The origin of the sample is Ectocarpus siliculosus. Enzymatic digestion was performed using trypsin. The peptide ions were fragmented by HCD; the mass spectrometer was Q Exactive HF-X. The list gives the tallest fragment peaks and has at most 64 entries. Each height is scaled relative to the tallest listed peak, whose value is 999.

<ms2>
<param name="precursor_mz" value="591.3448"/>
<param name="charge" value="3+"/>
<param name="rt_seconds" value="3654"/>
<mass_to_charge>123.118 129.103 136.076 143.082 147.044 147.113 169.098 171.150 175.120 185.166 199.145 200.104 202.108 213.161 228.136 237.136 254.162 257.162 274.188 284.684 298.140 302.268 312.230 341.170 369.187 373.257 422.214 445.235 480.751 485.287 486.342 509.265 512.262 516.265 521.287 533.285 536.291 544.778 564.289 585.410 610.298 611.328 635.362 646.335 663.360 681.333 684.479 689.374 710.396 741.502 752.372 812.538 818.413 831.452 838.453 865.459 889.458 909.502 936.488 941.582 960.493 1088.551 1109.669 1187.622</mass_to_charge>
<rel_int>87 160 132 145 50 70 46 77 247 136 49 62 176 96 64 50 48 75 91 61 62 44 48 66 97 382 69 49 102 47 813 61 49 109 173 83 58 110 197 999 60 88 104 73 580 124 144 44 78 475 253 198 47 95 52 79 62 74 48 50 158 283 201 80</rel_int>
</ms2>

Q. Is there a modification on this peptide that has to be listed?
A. Negative.

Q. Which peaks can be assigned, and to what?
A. 175.120 (y1), 274.188 (y2), 373.257 (y3), 486.342 (y4), 585.410 (y5), 684.479 (y6), 741.502 (y7), 812.538 (y8), 941.582 (y9), 1109.669 (y11), 143.082 (b2), 200.104 (b3), 564.289 (b6), 663.360 (b7), 831.452 (b9), 960.493 (b10), 480.751 (b10 2+), 516.265 (b11 2+), 1088.551 (b12), 544.778 (b12 2+), 1187.622 (b13), 257.162 (y2-NH3), 646.335 (b7-NH3), 635.362 (a7), 169.098 (PA internal), 171.150 (VV-CO internal), 185.166 (VI-CO internal), 199.145 (VV internal), 213.161 (VI internal), 228.136 (NI internal), 237.136 (HV internal), 298.140 (PAE internal), 312.230 (VVI internal), 422.214 (GNIH internal)

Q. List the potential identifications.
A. AAGNIHVPAEAGVVIVVR (prob. 99%)

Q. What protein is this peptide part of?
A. 60S ribosomal protein L7 (Esi_0103_0025, D8LCF0), residues 76 to 93.

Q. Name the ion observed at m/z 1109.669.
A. That peak, m/z 1109.669, is y11: the last 11 residues (PAEAGVVIVVR), charge 1+.

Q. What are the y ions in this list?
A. y1, y2, y3, y4, y5, y6, y7, y8, y9 and y11.

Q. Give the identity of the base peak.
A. Ion: y5. m/z: 585.410. Corresponds to the last 5 residues (VIVVR), charge 1+.